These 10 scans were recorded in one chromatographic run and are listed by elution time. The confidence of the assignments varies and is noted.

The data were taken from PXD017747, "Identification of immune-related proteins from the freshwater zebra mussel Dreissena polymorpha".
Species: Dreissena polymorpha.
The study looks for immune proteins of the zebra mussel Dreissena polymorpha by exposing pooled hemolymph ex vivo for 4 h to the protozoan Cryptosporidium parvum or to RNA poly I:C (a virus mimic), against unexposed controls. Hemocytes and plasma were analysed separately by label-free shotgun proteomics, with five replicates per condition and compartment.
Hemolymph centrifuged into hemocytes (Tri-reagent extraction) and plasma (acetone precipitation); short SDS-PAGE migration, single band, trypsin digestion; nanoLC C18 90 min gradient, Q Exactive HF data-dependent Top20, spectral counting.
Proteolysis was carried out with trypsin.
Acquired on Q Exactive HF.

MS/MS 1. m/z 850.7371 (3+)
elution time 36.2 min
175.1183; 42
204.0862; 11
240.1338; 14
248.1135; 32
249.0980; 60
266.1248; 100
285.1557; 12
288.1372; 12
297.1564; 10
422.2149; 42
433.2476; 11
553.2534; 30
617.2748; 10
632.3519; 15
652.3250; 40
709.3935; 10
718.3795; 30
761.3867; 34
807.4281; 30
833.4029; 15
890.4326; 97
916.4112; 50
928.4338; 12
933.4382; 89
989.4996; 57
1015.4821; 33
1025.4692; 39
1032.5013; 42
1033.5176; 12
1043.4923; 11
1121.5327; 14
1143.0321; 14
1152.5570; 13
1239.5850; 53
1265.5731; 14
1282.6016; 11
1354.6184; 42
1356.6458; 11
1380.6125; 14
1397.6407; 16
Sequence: HQGVMVGMGQK[Carbamyl]DSYVGDEAQSKR
Reliability: fair
Alternatives: HQGVMVGMGQKDSYVGDEAQSK[Carbamyl]R [speculative]
Measured neutral mass: 2549.189 Da
Fragment annotation (first sequence):
y1: 175.1183
b2-H2O: 248.1135
b2-NH3: 249.0980
b2: 266.1248
int QGV: 285.1557
int GVM: 288.1372
b4: 422.2149
b5: 553.2534
b6: 652.3250
y6: 718.3795
y7: 833.4029
y8: 890.4326
y9: 989.4996
b10: 1025.4692
y21²⁺: 1143.0321
y10: 1152.5570
y11: 1239.5850
y12: 1354.6184
b13-H2O: 1380.6125

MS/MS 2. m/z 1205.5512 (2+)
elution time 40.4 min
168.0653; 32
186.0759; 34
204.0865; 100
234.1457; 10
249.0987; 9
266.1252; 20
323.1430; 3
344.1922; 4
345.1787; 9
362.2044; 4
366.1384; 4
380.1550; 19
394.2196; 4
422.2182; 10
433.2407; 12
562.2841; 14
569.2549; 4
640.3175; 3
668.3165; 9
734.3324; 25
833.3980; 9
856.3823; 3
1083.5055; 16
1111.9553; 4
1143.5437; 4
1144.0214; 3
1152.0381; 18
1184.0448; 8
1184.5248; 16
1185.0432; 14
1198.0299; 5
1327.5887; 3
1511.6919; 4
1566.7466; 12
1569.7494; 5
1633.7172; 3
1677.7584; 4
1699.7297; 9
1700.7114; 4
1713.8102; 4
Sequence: HQGVMVGMGLKDC[Carbamidomethyl]YVGDEAQSK as its M+1 isotope
Reliability: good
Alternatives: nothing close
Calculated monoisotopic mass: 2408.0923 Da
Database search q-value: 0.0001
Protein's organism: Dreissena polymorpha
Measured neutral mass: 2409.088 Da (M+1 peak)
Fragment annotation:
y2: 234.1457
b2-NH3: 249.0987
b2: 266.1252
b3: 323.1430
y3-H2O: 344.1922
y3-NH3: 345.1787
y3: 362.2044
a4: 394.2196
b4: 422.2182
y4: 433.2407
y5: 562.2841
y7: 734.3324
y8: 833.3980

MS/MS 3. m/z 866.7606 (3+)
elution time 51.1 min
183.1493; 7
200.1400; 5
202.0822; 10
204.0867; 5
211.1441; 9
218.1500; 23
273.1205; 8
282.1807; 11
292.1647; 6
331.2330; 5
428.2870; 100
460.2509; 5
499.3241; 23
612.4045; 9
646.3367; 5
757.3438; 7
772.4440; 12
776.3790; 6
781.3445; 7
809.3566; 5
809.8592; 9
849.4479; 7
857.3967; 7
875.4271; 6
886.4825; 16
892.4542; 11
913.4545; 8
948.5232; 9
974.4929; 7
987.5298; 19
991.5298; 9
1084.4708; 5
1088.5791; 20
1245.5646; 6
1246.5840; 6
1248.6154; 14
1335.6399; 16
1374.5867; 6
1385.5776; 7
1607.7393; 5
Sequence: YKK[Carbamyl]TDNVVSNASC[Carbamidomethyl]TTNC[Carbamidomethyl]LAPLAK
Reliability: fair
Alternatives: YK[Carbamyl]KTDNVVSNASC[Carbamidomethyl]TTNC[Carbamidomethyl]LAPLAK [speculative]
Protein's organism: Dreissena polymorpha
Measured neutral mass: 2597.260 Da
Fragment annotation (first sequence):
int PL-CO: 183.1493
y2-H2O: 200.1400
int SN: 202.0822
int PL: 211.1441
y2: 218.1500
int SNA: 273.1205
int LAP: 282.1807
b2: 292.1647
y3: 331.2330
y4: 428.2870
y5: 499.3241
y6: 612.4045
y7: 772.4440
b7-NH3: 875.4271
y8: 886.4825
b7: 892.4542
b8-NH3: 974.4929
y9: 987.5298
b8: 991.5298
y10: 1088.5791
y11: 1248.6154
y12: 1335.6399
y15: 1607.7393

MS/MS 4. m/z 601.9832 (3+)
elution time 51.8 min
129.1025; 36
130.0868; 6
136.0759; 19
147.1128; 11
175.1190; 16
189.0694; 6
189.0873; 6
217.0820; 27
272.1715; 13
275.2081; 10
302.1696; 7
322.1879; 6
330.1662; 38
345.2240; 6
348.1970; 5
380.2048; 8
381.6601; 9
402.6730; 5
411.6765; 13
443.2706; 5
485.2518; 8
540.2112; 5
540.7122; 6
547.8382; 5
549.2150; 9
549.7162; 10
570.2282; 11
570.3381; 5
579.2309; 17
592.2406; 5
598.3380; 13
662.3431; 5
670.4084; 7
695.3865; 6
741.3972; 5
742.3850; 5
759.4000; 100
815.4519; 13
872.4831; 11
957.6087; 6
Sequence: [Carbamyl]-MGSEVYHNLKDVIKK
Reliability: speculative
Alternatives: nothing close
Measured neutral mass: 1802.928 Da
Fragment annotation:
y1-H2O: 129.1025
y1-NH3: 130.0868
immonium Y: 136.0759
y1: 147.1128
y2: 275.2081
y9²⁺: 547.8382
y14²⁺: 815.4519
y8: 957.6087

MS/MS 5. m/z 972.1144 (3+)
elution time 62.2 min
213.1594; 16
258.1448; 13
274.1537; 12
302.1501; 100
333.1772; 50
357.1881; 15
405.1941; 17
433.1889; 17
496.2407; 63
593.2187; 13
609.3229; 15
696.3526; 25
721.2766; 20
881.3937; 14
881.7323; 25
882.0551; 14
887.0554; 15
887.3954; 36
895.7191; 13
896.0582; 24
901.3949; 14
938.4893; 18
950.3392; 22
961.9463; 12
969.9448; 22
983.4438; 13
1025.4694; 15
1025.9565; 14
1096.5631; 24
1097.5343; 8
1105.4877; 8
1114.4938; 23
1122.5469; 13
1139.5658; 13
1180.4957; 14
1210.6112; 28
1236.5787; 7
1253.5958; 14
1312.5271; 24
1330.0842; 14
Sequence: unidentified
Measured neutral mass: 2913.321 Da

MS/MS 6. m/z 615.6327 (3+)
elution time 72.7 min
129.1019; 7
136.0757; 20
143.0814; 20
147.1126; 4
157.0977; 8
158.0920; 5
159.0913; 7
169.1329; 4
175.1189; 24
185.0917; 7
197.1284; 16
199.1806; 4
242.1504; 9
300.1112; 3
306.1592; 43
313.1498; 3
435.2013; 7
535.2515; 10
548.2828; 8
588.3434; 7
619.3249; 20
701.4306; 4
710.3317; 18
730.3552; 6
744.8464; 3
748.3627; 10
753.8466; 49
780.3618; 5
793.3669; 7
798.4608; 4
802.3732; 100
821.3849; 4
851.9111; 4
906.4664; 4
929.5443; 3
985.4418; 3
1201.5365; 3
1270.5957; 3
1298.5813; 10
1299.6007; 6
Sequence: no reliable match
Measured neutral mass: 1843.876 Da

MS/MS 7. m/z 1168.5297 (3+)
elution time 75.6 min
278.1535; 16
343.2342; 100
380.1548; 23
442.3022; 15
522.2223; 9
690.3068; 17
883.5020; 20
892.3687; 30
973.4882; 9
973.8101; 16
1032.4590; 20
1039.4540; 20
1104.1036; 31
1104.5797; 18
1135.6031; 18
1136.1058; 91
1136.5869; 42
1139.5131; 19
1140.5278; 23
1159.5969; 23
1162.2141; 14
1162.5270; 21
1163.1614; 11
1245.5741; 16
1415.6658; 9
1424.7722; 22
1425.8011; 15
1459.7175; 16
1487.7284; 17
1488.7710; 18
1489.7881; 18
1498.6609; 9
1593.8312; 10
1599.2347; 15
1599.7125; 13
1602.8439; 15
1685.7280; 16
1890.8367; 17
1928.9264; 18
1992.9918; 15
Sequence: FRC[Carbamidomethyl]PEAMFQPSFLGMESAGIHETTYHSIMK as its M+1 isotope
Reliability: tentative
Alternatives: nothing close
Measured neutral mass: 3502.567 Da (M+1 peak)
Fragment annotation:
y2: 278.1535
b5: 690.3068
b7: 892.3687
b8: 1039.4540
p-H2O³⁺: 1162.2141
p-NH3³⁺: 1162.5270
y13: 1487.7284
b12: 1498.6609

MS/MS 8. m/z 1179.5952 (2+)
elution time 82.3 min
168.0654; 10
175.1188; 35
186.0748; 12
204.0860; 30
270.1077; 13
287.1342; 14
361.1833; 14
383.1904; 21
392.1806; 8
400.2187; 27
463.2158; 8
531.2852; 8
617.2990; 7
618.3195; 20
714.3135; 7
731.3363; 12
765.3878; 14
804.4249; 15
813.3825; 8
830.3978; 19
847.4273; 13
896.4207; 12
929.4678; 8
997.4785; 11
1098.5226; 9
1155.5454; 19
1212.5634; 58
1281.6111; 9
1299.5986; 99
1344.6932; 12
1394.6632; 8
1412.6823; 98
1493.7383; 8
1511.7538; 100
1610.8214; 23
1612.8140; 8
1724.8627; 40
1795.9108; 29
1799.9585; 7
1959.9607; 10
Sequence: K[Carbamyl]DLYANVVLSGGTTMFSGIADR
Reliability: tentative
Alternatives: [Carbamyl]-KDLYANVVLSGGTTMFSGIADR [speculative]
Protein's organism: Dreissena polymorpha
Measured neutral mass: 2357.176 Da
Fragment annotation (first sequence):
y1: 175.1188
b2-NH3: 270.1077
b2: 287.1342
y3: 361.1833
b3-NH3: 383.1904
int DLY: 392.1806
b3: 400.2187
int DLYA: 463.2158
y5: 531.2852
b5-NH3: 617.2990
y6: 618.3195
b6-NH3: 731.3363
y7: 765.3878
b7-NH3: 830.3978
b7: 847.4273
y8: 896.4207
b8-NH3: 929.4678
y9: 997.4785
y10: 1098.5226
y11: 1155.5454
y12: 1212.5634
y13: 1299.5986
y14-H2O: 1394.6632
y14: 1412.6823
y15-H2O: 1493.7383
y15: 1511.7538
y16: 1610.8214
y17: 1724.8627
y18: 1795.9108

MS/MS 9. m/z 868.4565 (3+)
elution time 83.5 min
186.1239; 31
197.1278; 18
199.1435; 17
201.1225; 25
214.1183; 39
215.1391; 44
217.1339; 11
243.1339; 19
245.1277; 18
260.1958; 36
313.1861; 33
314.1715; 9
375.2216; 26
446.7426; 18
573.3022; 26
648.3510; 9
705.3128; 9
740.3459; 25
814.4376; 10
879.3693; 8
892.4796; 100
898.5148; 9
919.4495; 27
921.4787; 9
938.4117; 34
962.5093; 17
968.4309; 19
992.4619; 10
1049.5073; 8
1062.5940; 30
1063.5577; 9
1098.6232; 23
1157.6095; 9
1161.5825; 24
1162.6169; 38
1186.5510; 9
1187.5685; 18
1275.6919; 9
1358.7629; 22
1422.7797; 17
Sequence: VVDYTTAKEFADSIGIPFLETSAK as its M+1 isotope
Reliability: good
Alternatives: nothing close
Calculated monoisotopic mass: 2601.3214 Da
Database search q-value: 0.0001
Protein's organism: Dreissena polymorpha
Measured neutral mass: 2602.348 Da (M+1 peak)
Fragment annotation:
b2: 199.1435
y2-NH3: 201.1225
b3: 314.1715
y8²⁺: 446.7426
y6: 648.3510
y8: 892.4796
y18²⁺: 962.5093
y10: 1062.5940
y20²⁺: 1063.5577

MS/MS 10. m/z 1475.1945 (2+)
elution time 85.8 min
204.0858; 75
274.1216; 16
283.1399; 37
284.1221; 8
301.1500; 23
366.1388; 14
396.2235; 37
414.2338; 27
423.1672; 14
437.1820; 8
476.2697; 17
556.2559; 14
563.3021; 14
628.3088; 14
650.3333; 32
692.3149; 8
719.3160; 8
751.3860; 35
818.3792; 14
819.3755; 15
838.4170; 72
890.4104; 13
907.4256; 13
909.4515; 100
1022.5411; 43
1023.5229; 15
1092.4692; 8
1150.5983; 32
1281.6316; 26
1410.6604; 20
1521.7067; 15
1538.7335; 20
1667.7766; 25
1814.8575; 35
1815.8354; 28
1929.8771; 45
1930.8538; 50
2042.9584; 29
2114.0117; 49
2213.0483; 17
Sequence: EK[Carbamyl]LC[Carbamidomethyl]YVALDFEQEMQIASTSSSLEK
Reliability: good
Alternatives: nothing close
Calculated monoisotopic mass: 2948.3783 Da
Protein's organism: Dreissena polymorpha
Measured neutral mass: 2948.374 Da
Fragment annotation:
int LC[Carbamidomethyl]: 274.1216
b2-H2O: 283.1399
b2-NH3: 284.1221
b2: 301.1500
b3-H2O: 396.2235
b3: 414.2338
int C[Carbamidomethyl]YV: 423.1672
int LC[Carbamidomethyl]Y: 437.1820
y4: 476.2697
b4-H2O: 556.2559
y5: 563.3021
y6: 650.3333
b5-H2O: 719.3160
y7: 751.3860
b6-H2O: 818.3792
b6-NH3: 819.3755
y8: 838.4170
b7-NH3: 890.4104
b7: 907.4256
y9: 909.4515
y10: 1022.5411
y11: 1150.5983
y12: 1281.6316
y13: 1410.6604
b12-H2O: 1521.7067
y14: 1538.7335
y15: 1667.7766
y16: 1814.8575
y17: 1929.8771
y18: 2042.9584
y19: 2114.0117
y20: 2213.0483